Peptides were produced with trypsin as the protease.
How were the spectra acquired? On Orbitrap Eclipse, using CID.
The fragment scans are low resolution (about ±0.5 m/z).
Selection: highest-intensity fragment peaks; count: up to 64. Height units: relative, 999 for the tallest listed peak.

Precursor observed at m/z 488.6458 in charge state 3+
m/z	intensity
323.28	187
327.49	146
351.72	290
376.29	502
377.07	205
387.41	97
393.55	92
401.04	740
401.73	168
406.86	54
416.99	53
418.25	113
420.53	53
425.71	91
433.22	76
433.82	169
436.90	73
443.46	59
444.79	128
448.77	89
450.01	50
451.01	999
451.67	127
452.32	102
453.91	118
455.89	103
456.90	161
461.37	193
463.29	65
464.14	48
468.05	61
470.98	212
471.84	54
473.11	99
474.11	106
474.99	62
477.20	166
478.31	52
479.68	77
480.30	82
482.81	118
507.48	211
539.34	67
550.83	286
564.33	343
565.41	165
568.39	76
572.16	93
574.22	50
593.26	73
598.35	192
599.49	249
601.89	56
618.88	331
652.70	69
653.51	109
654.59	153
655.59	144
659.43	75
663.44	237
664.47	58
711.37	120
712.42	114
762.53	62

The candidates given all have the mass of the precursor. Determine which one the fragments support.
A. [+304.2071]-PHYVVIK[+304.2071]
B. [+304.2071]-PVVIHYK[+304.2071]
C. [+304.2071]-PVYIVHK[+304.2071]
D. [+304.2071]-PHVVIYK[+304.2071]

A, sequence [+304.2071]-PHYVVIK[+304.2071].

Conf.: fairly high, 95%
Peak identities: 351.72: b3^2+; 401.04: b4^2+; 433.22: y1-18; 451.01: b5^2+; 463.29: y5^2+; 482.81: precursor-18^3+; 507.48: b6^2+; 539.34: b2; 564.33: y2; 565.41: y2 iso1; 663.44: y3; 664.47: y3 iso1; 762.53: y4